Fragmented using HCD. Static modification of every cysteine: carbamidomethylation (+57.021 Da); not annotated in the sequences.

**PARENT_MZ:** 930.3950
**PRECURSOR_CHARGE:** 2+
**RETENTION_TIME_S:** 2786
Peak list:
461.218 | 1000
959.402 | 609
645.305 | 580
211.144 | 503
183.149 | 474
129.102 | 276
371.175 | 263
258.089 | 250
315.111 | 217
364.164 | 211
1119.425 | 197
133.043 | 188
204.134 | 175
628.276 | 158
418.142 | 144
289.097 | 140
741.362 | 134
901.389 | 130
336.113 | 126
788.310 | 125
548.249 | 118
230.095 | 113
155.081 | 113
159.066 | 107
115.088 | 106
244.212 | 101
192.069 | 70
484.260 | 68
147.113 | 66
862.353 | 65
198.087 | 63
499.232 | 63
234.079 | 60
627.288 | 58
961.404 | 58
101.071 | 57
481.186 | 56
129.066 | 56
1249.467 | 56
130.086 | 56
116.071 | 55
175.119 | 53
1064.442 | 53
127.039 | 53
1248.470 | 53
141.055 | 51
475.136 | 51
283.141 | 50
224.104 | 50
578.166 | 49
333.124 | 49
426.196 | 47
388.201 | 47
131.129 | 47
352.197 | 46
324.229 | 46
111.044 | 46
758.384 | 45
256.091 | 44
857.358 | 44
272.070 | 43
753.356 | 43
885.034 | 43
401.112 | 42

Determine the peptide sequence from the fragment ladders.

In neutral form, the 2+ precursor at m/z 930.3950 has a mass of 1858.775 Da.

The y series goes from the C-terminus, and its starting value is water plus a proton (19.018):
y1 147.113: +128.095 = K
y2 204.134: +57.021 = G
y3 364.164: +160.030 = C(+57.02)
y4 461.218: +97.054 = P
y5 548.249: +87.031 = S
y6 645.305: +97.056 = P
y8 862.353: +217.048 = a gap, perhaps C(+57.02) + G
y9 959.402: +97.049 = P
y10 1119.425: +160.023 = C(+57.02)
y11 1248.470: +129.045 = E
Remaining mass between the last y ion and MH+: 611.31 = an unread stretch

b series, reading in from the N-terminus, initial value a proton (1.007):
b2 211.144: +210.137 = a gap, perhaps L/I + P
b3 324.229: +113.085 = L/I
b4 484.260: +160.031 = C(+57.02)
b6 741.362: +257.102 = a gap, perhaps A + W, or C(+57.02) + P, or E + Q
b7 901.389: +160.027 = C(+57.02)

Joining the ladders at b 484.260 and y 1248.470: 128.06 = Q

Result: [210.137]LCQECP[217.048]PSPCGK, incomplete where a mass is shown. L = Leu or Ile.

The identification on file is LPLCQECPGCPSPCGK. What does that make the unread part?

210.137 = LP (calculated 210.137)
217.048 = GC[Carbamidomethyl] (calculated 217.052)
Its calculated mass is 1858.783 Da, and the precursor gives 1858.775.

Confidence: very high
Labelled peaks: 147.113 y1 | 204.134 y2 | 364.164 y3 | 461.218 y4 | 548.249 y5 | 645.305 y6 | 862.353 y8 | 959.402 y9 | 1119.425 y10 | 1248.470 y11 | 211.144 b2 | 324.229 b3 | 484.260 b4 | 741.362 b6 | 901.389 b7 | 129.102 y1-H2O | 130.086 y1-NH3 | 627.288 y6-H2O | 628.276 y6-NH3 | 788.310 y7-NH3 | 183.149 a2 | 155.081 int. PG | 230.095 int. CP-CO | 258.089 int. CP | 289.097 int. CQ | 315.111 int. CPG | 371.175 int. PLC | 418.142 int. CQE | 499.232 int. PLCQ | 578.166 int. CQEC | 101.071 imm Q | 133.043 imm C(cam) | 1249.467 y11 iso1